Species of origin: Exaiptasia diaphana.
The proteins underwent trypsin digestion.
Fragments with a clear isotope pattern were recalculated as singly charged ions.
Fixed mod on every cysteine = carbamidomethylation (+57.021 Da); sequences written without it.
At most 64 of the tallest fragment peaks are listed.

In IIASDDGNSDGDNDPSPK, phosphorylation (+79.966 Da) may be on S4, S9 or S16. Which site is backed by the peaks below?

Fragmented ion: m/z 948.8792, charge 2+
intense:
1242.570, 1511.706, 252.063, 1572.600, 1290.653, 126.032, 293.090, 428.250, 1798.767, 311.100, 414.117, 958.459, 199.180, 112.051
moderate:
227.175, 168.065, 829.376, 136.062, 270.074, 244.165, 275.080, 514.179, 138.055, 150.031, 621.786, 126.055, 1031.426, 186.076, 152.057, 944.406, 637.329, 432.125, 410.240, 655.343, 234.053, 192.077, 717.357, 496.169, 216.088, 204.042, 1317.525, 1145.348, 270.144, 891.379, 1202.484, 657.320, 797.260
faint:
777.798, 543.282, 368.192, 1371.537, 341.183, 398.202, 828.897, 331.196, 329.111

The residue carrying it is S4: IIAS(ph)DDGNSDGDNDPSPK. S4 accounts for y10+ at 1031.426, y12+ at 1202.484 and y13+ at 1317.525, which S9 cannot do. S4, not S16, is consistent with y4+ at 428.250, y8+ at 829.376 and y10+ at 1031.426.

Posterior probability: 0.99
Assignments: 244.165 = y2+ +PK | 331.196 = y3+ +S | 428.250 = y4+ +P | 543.282 = y5+ +D | 657.320 = y6+ +N | 829.376 = y8+ +GD | 944.406 = y9+ +D | 1031.426 = y10+ +S | 1202.484 = y12+ +GN | 1317.525 = y13+ +D | 227.175 = b2+ +II | 410.240 = y4-H2O+ | 1572.600 = y16-H3PO4+ | 1371.537 = b14-H3PO4+ | 199.180 = a2+